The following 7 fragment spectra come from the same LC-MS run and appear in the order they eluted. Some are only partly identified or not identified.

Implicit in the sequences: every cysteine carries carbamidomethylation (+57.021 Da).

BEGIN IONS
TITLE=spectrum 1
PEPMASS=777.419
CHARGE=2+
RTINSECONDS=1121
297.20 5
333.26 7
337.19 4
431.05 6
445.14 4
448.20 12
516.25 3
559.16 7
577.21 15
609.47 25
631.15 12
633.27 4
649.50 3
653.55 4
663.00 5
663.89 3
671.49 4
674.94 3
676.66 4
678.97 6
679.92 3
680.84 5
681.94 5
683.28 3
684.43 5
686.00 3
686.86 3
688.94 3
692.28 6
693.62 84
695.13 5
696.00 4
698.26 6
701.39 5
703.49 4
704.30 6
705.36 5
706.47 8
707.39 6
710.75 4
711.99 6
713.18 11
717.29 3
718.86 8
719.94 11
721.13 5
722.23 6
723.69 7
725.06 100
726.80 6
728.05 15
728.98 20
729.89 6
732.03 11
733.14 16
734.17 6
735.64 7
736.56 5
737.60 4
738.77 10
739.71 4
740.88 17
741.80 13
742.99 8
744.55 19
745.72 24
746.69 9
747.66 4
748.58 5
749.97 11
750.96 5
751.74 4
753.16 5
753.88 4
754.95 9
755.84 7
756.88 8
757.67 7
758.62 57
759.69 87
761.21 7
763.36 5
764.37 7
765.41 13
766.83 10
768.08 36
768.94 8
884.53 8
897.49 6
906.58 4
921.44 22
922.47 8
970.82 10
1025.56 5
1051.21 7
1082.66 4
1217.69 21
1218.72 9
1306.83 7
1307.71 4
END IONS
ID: PAPAPAKPAQTFETK 95%
PTMs: none; Bonds covered: 4 of 14; Protein match: Uncharacterized protein (CHLRE_06g308850v5, A0A2K3DRI2); Protein positions: 20-34
Ions assigned: b4 at 337.19; y11²⁺ at 609.47; b7 at 633.27; y13²⁺ at 693.62; y14-H2O²⁺ at 719.94; y14²⁺ at 728.98; parent-H2O²⁺ at 768.08; y8 at 921.44; y8 isotope at 922.47; y11 at 1217.69; y11 isotope at 1218.72

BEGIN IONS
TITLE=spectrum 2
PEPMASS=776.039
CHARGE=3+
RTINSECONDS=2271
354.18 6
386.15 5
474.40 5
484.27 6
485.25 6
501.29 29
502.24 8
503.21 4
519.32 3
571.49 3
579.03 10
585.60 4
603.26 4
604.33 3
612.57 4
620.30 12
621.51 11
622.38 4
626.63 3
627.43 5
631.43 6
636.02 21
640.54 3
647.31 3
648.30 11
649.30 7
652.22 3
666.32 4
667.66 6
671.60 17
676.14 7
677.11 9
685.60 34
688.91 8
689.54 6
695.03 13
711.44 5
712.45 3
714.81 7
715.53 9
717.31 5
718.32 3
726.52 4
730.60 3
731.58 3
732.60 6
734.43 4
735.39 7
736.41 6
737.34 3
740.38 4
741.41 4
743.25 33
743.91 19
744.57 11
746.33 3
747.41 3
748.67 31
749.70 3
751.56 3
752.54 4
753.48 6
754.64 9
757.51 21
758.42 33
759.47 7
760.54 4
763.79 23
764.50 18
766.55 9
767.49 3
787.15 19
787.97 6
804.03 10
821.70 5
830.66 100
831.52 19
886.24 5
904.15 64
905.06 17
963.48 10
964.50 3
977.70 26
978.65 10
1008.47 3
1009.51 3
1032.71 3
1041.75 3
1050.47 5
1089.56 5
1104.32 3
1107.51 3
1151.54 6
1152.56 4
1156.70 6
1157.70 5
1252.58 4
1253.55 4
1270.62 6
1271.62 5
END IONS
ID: ENQM[Oxidation]FSSGSANPDALELAATKK selected as M+1 99%
PTMs: oxidation on M4; Bonds covered: 10 of 21; Protein match: Uncharacterized protein (CHLRE_17g720450v5, A0A2K3CQA7); Protein positions: 9-30
Ions assigned: y5-NH3 or b4-H2O at 501.29; y11²⁺ at 579.03; y6 at 631.43; y12²⁺ at 636.02; b5-H2O at 648.30; b5 at 666.32; y13²⁺ at 671.60; y20³⁺ at 695.03; y15²⁺ at 743.25; y16²⁺ at 787.15; y17²⁺ at 830.66; y18²⁺ at 904.15; y19²⁺ at 977.70; y11 at 1156.70; y11 isotope at 1157.70; y12 at 1270.62; y12 isotope at 1271.62

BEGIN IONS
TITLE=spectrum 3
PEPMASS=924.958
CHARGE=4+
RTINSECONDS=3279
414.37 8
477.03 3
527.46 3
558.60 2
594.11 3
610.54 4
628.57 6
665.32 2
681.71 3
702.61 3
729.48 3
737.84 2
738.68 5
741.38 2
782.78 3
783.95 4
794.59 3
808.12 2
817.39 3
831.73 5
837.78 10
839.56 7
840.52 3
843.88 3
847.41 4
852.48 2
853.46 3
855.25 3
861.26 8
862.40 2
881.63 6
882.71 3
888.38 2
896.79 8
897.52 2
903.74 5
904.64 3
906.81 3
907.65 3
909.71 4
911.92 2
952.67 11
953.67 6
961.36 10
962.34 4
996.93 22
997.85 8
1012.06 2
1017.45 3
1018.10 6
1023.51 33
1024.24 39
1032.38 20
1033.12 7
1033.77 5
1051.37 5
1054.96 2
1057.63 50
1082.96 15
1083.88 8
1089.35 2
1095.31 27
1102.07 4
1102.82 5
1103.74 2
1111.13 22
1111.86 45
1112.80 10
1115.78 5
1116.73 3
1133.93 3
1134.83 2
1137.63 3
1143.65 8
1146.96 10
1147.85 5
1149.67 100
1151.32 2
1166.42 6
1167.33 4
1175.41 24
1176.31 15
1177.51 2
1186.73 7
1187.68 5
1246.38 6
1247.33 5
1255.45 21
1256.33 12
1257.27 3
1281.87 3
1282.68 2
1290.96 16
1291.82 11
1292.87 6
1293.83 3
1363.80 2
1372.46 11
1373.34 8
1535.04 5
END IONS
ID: IHYITPNIYACGAGTAADLEHVTDMVSGQ[Deamidated]LALHR selected as M+1 85%; something else 15%
PTMs: deamidation on Q29; Bonds covered: 11 of 33; Protein match: Proteasome subunit beta (CHLRE_10g424400v5, A8ICB3); Protein positions: 68-101
Ions assigned: y24³⁺ at 837.78; b7 at 839.56; b7 isotope at 840.52; b8 or y17-H2O²⁺ at 952.67; y17²⁺ at 961.36; y18²⁺ at 996.93; y29³⁺ or y19-H2O²⁺ at 1023.51; y19²⁺ at 1032.38; b20-H2O²⁺ or y30³⁺ at 1057.63; y20²⁺ at 1082.96; y21²⁺ at 1111.86; y22²⁺ at 1146.96; y32³⁺ at 1149.67; y23²⁺ or b22-H2O²⁺ at 1175.41; b10 at 1186.73; b10 isotope at 1187.68; y24²⁺ at 1255.45; y25²⁺ at 1290.96; y26²⁺ at 1372.46

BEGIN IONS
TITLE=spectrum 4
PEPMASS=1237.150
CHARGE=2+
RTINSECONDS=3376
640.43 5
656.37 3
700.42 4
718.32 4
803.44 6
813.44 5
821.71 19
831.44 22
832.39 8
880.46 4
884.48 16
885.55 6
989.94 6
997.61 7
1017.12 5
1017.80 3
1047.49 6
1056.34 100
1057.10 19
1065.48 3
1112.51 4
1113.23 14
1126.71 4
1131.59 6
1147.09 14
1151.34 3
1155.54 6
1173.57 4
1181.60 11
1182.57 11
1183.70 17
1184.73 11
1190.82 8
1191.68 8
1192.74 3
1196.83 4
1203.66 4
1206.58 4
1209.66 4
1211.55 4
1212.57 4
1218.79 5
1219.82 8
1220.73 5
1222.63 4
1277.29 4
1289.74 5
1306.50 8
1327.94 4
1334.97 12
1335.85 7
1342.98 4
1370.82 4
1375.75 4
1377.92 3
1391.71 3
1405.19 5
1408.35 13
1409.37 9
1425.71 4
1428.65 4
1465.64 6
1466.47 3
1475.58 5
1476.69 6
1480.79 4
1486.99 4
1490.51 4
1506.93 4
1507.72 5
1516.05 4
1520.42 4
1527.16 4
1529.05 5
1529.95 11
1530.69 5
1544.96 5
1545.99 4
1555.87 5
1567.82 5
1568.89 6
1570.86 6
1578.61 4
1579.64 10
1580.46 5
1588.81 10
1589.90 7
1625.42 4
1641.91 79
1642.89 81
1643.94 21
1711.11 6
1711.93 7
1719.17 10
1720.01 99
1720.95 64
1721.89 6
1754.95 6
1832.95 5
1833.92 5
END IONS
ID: TFIPGSDIPPTYGELPFPTAPVR selected as M+1 90%
PTMs: none; Bonds covered: 6 of 22; Protein match: Proteasome subunit beta (CHLRE_06g279000v5, A0A2K3DPH8); Protein positions: 212-234
Ions assigned: y6 at 640.43; b7-H2O at 700.42; b7 at 718.32; a8 at 803.44; b8-H2O at 813.44; y15²⁺ at 821.71; b8 at 831.44; b8 isotope at 832.39; y8 at 884.48; y8 isotope at 885.55; y20²⁺ at 1056.34; y11 at 1183.70; y11 isotope at 1184.73; b12 at 1289.74; b15-H2O at 1570.86; b15 at 1588.81; b15 isotope at 1589.90; y15 at 1641.91; y15 isotope at 1642.89; y16 at 1754.95; b17 at 1832.95; b17 isotope at 1833.92

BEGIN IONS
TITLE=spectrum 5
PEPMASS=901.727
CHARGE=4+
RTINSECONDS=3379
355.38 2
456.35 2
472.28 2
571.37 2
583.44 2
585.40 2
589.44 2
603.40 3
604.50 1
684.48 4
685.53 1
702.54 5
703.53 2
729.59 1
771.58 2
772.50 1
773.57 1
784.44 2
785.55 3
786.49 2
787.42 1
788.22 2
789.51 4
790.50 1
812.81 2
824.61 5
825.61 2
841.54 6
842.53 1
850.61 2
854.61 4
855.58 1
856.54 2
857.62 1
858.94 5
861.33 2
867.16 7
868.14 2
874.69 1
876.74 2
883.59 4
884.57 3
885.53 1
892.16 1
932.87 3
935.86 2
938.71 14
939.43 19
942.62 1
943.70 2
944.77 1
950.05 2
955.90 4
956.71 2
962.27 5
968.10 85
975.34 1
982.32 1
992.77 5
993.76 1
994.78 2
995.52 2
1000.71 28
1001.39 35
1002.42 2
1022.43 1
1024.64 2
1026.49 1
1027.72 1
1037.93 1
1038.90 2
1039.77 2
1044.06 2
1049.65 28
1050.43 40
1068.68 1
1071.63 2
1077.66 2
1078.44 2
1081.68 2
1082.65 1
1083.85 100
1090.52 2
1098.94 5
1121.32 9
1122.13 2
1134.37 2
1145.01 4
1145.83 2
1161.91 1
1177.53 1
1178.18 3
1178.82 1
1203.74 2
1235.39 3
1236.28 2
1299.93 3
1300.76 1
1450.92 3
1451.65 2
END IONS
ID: GLAITFVSSQEDSAVLNAVQDRFDVDIKPLPEK selected as M+2 80%; GLAITFVSSQEDSAVLN[Deamidated]AVQDRFDVDIKPLPEK selected as M+1 15%
Deamidation and a 13C precursor both add about 1 Da.
Protein match: RNA helicase (CHLRE_17g719000v5, A8JIJ1); Protein positions: 393-425
Ions assigned under the best match: b5 at 456.35; b6-H2O at 585.40; b6 at 603.40; b6 isotope at 604.50; b7-H2O at 684.48; b7-H2O isotope at 685.53; b7 at 702.54; b7 isotope at 703.53; b8 at 789.51; b8 isotope at 790.50; y7 at 824.61; y7 isotope at 825.61; y25³⁺ at 938.71; y8 at 939.43; y17²⁺ at 992.77; y27³⁺ at 1000.71; b28-H2O³⁺ at 1001.39; y19²⁺ at 1098.94; y30³⁺ at 1121.32; y20²⁺ at 1134.37; y22²⁺ at 1235.39; y23²⁺ at 1299.93; y26²⁺ at 1450.92

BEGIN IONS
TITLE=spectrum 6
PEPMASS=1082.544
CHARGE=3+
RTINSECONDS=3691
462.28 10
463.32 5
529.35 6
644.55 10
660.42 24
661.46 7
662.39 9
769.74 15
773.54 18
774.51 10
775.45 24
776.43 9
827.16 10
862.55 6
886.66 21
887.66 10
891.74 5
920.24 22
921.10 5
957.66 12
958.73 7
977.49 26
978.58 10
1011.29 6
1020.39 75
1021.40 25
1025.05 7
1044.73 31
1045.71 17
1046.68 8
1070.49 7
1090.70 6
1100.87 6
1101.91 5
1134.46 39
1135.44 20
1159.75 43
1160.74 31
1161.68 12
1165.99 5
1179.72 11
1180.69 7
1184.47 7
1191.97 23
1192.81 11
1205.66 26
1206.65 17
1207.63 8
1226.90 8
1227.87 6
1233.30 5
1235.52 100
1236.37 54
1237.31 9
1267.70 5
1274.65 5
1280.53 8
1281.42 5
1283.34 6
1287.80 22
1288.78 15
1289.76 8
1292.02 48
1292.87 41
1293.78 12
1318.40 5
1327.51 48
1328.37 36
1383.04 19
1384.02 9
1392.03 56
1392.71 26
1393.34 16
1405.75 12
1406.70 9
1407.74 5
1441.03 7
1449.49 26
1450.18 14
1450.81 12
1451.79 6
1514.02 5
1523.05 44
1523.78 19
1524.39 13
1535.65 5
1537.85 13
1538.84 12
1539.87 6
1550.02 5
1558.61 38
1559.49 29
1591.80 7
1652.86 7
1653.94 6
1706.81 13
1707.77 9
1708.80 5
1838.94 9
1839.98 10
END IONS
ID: KAFDEAISDLDSLGEDSYKDSALIMQLLR selected as M+2 98%
PTMs: none; Bonds covered: 24 of 28; Protein match: 14-3-3-like protein (erb14, Q7X7A7); Protein positions: 201-229
Ions assigned: b4 at 462.28; y4 at 529.35; y11²⁺ at 644.55; y5 at 660.42; y5 isotope at 661.46; b6 at 662.39; y13²⁺ at 769.74; y6 at 773.54; y6 isotope at 774.51; b7 at 775.45; b7 isotope at 776.43; y14²⁺ at 827.16; b8 at 862.55; y7 at 886.66; y7 isotope at 887.66; y15²⁺ at 891.74; y16²⁺ at 920.24; y8 at 957.66; y8 isotope at 958.73; b9 at 977.49; b9 isotope at 978.58; y18²⁺ at 1020.39; y9 at 1044.73; y9 isotope at 1045.71; b10 at 1090.70; y20²⁺ at 1134.46; y10 at 1159.75; y10 isotope at 1160.74; b22²⁺ at 1179.72; y21²⁺ at 1191.97; b11 at 1205.66; b11 isotope at 1206.65; y22²⁺ at 1235.52; b12-H2O at 1274.65; y11 at 1287.80; y11 isotope at 1288.78; y23²⁺ at 1292.02; y24-H2O²⁺ at 1318.40; y24²⁺ at 1327.51; y25²⁺ at 1392.03; b13 at 1405.75; b13 isotope at 1406.70; y26²⁺ at 1449.49; y12 at 1450.81; y12 isotope at 1451.79; y27²⁺ at 1523.05; y13 at 1537.85; y13 isotope at 1538.84; y28²⁺ at 1558.61; b15 at 1591.80; y14 at 1652.86; y14 isotope at 1653.94; b16 at 1706.81; b16 isotope at 1707.77; y16 at 1838.94; y16 isotope at 1839.98

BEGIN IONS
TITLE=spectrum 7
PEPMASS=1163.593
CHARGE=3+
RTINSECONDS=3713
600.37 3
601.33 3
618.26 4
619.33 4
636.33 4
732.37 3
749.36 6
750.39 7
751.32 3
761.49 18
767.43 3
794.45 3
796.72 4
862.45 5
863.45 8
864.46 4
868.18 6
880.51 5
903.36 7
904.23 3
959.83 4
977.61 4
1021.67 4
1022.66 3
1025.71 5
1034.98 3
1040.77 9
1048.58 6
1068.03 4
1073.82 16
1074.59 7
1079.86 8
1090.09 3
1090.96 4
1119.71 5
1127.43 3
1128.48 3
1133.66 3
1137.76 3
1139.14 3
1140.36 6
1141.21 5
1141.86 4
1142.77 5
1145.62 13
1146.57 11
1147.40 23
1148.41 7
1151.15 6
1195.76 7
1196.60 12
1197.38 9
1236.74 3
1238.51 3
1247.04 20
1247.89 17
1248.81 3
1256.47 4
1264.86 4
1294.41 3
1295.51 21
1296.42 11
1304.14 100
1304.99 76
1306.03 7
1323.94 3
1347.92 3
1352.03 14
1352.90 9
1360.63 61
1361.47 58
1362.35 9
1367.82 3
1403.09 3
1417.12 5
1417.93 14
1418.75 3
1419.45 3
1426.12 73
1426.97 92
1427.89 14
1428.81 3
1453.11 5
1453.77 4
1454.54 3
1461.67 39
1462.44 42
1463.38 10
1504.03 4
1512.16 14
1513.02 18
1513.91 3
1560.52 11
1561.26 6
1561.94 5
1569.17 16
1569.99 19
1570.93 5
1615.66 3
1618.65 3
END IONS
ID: SYVNTAMINTVNEMLAAARLSTLN[Deamidated]IQAYDAAR selected as M+2 85%; something else 15%
PTMs: deamidation on N24; Bonds covered: 12 of 31; Protein match: Fe-assimilating protein 1 (h43, Q9LD42); Protein positions: 210-241
Ions assigned: b6 at 636.33; b7-H2O at 749.36; b7 at 767.43; y7 at 794.45; b8-H2O at 862.45; b8 at 880.51; b20-H2O²⁺ or y30-H2O³⁺ at 1073.82; y20²⁺ at 1090.09; y21²⁺ at 1147.40; y22²⁺ at 1196.60; y11 at 1236.74; y23²⁺ at 1247.04; y24²⁺ at 1304.14; y25²⁺ at 1360.63; y26²⁺ at 1426.12; y27²⁺ at 1461.67; y28²⁺ at 1512.16; y29-H2O²⁺ at 1560.52; y29²⁺ at 1569.17

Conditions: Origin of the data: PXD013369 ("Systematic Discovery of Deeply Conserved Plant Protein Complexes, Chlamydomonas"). The sample comes from Chlamydomonas reinhardtii. The sample: run type: fraction series; material: whole cells; fraction: 50. The peptides come from proteins digested with trypsin. These are CID spectra. Fragment m/z values are accurate only to about 0.5.